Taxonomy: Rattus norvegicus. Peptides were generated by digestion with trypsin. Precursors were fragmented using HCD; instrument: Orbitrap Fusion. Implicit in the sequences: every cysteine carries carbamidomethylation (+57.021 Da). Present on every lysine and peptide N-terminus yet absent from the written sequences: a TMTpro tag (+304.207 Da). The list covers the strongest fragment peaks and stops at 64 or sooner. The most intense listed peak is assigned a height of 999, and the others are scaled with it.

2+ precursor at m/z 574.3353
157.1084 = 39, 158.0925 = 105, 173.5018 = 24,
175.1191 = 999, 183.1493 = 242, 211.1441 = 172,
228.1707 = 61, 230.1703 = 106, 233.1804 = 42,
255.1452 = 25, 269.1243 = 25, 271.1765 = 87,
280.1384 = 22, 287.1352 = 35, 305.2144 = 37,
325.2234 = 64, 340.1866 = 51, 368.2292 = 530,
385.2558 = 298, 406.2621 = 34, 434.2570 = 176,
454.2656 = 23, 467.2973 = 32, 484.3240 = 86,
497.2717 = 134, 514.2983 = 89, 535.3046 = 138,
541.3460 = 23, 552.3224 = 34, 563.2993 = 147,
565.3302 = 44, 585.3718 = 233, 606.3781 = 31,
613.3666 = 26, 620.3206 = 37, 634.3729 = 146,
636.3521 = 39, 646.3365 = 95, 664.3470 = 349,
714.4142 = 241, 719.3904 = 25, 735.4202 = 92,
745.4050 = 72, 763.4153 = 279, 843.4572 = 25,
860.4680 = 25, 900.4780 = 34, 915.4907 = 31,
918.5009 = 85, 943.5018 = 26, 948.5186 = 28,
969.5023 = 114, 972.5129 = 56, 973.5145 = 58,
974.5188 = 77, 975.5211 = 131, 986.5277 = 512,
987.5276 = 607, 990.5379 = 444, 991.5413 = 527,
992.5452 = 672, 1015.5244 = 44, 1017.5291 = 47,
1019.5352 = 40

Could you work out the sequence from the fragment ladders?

Precursor m/z 574.3353 at 2+ works out to 1146.656 Da neutral mass.

y ions in order from the C-terminus, measured from water plus a proton (19.018):
y1 175.1191: +156.1013 = R
y3 385.2558: +210.1367 = tentatively L/I + P, order unknown
y4 484.3240: +99.0682 = V
y5 585.3718: +101.0478 = T
y6 714.4142: +129.0424 = E
Final y -> MH+: 433.25 = E with the terminal +304.21

b series, N-terminal end first, starting from the mass of a proton (1.007):
b1 434.2570: +433.2497 = E with the terminal +304.21
b2 563.2993: +129.0423 = E
b3 664.3470: +101.0477 = T
b4 763.4153: +99.0683 = V
b5 860.4680: +97.0527 = P
Difference between MH+ less water and the last b ion: 269.18 = tentatively L/I + R, order unknown

From b 860.4680, y 175.1191 and the neutral mass: 113.08 = L/I

The matched sequence, EETVPLR, has a theoretical mass of 1146.657 Da. Note that the steps do not separate L from I.

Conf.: near certain, 99%
Fragment assignments: y1-H2O at 157.1084 | y1-NH3 at 158.0925 | y1 at 175.1191 | internal PL-CO at 183.1493 | internal PL at 211.1441 | y2-NH3 at 271.1765 | cleaved tag at 305.2144 | y3-NH3 at 368.2292 | y3 at 385.2558 | a1 at 406.2621 | b1 at 434.2570 | y4-NH3 at 467.2973 | y4 at 484.3240 | a2 at 535.3046 | b2 at 563.2993 | prec-H2O²⁺ at 565.3302 | y5 at 585.3718 | a3 at 636.3521 | b3-H2O at 646.3365 | b3 at 664.3470 | y6 at 714.4142 | a4 at 735.4202 | b4-H2O at 745.4050 | b4 at 763.4153 | b5 at 860.4680